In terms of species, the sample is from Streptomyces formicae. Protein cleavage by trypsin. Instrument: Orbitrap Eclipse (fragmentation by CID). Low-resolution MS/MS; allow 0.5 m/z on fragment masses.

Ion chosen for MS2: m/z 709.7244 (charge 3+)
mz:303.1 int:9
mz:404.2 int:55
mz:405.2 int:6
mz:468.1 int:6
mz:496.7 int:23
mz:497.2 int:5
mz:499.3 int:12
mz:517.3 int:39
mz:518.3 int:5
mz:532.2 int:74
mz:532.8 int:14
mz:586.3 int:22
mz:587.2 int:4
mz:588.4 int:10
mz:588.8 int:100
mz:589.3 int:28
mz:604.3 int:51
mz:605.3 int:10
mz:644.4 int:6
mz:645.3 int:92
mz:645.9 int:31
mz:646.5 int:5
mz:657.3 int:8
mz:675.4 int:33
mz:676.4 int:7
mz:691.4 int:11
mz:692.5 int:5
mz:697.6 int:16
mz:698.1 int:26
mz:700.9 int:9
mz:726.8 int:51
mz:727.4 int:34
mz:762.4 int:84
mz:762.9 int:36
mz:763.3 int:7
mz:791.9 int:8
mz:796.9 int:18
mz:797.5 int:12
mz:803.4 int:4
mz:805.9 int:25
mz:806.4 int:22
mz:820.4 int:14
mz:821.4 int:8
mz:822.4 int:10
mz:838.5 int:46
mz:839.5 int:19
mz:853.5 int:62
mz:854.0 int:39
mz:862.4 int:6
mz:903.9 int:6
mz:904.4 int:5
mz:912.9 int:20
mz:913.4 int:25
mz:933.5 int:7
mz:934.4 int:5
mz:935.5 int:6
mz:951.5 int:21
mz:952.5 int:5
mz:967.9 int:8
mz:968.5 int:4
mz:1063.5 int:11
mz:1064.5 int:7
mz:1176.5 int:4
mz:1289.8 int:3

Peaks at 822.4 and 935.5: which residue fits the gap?
It works out to 113.1, which fits leucine or isoleucine (L/I) (residue mass 113.1).

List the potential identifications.
[TMTpro]-TDTEAIGALLYASLTQR (confidence 0.99)

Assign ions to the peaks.
b9^2+ 588.8, b10^2+ 645.3, b12^2+ 762.4, b8^2+ 532.2, b14-H2O^2+ 853.5, y3 404.2, b11^2+ 726.8, y5 604.3, y7 838.5, y4 517.3, y6 675.4, b13^2+ 805.9, b15^2+ 913.4, b7^2+ 496.7, y5-H2O 586.3, y8 951.5, y7 isotope 839.5, b13-H2O^2+ 796.9, y7-H2O 820.4, y4-H2O 499.3, b8 1063.5, y5 isotope 605.3, b5 822.4, y2 303.1, y6-H2O 657.3, b16-H2O^2+ 967.9, y6 isotope 676.4, b15-H2O^2+ 903.9, b14^2+ 862.4, y12-H2O^2+ 644.4, b6 935.5, y3 isotope 405.2, y4 isotope 518.3, y8 isotope 952.5, b9 1176.5, y5-H2O isotope 587.2, b10 1289.8

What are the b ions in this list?
b5, b6, b7, b8, b9, b10, b11, b12, b13, b14 and b15.